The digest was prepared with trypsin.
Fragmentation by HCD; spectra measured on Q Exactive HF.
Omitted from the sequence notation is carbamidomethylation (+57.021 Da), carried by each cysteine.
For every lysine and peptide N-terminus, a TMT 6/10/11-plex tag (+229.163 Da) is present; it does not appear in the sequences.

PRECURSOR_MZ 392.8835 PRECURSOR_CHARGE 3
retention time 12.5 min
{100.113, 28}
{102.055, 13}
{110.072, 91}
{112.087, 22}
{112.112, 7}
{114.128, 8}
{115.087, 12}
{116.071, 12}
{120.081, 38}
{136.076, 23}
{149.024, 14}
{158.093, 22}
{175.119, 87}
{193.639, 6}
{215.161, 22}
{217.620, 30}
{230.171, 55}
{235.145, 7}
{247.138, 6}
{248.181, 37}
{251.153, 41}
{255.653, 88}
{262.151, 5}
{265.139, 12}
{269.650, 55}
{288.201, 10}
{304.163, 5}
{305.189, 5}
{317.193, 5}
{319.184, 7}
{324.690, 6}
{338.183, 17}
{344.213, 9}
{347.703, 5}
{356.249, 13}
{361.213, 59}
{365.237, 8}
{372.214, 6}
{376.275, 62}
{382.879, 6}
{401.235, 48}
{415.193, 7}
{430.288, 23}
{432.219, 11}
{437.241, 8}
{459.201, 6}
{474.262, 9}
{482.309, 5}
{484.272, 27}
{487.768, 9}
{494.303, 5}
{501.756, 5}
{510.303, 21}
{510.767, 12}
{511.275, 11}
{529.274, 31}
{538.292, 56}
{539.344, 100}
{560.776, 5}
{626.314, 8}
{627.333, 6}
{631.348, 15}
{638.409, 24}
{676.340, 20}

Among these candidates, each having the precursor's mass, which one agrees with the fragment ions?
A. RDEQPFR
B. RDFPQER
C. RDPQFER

Final answer: B, RDFPQER. Count of matched b and y ions: 5 for A, 11 for B and 7 for C.

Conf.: 0.99
Peaks accounted for:
- E immonium, 102.055
- R-17 immonium, 112.087
- F immonium, 120.081
- y1-17, 158.093
- y1, 175.119
- b1^2, 193.639
- whole tag, 230.171
- b2^2, 251.153
- y4^2, 265.139
- y2, 304.163
- b3^2, 324.690
- y3-17, 415.193
- y3, 432.219
- b5^2, 437.241
- b2-17, 484.272
- b6^2, 501.756
- y4, 529.274
- b3-17, 631.348
- y5, 676.340